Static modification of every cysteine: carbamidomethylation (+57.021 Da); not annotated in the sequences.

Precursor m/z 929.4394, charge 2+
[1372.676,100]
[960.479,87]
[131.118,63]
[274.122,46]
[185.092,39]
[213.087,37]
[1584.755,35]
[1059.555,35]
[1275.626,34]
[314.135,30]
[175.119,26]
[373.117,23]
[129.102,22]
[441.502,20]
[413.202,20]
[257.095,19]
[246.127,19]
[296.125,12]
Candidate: ICPDPSEVSSFSYLTR
Assignment confidence: fairly high
Calculated monoisotopic mass: 1856.8615 Da
Precursor error: +1.5 ppm
Intensity explained: 81%
Backbone bonds with an ion: 6 of 15
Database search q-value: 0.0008
Observed mass: 1856.864 Da
Residues the ladder does not order: I1-C2, P3-D4, S6-E7, S9-T15
Fragment ions: 175.119 is y1, 185.092 is internal-PS, 213.087 is internal-PD, 246.127 is a2, 274.122 is b2, 296.125 is internal-PSE-H2O, 314.135 is internal-PSE, 373.117 is internal-CPD, 413.202 is internal-PSEV, 960.479 is y8, 1059.555 is y9, 1275.626 is y11, 1372.676 is y12, 1584.755 is y14

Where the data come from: The material is from Rattus norvegicus. Sample details: method: nanoLC-MS/MS, data-dependent acquisition, label-free. The digesting enzyme was trypsin.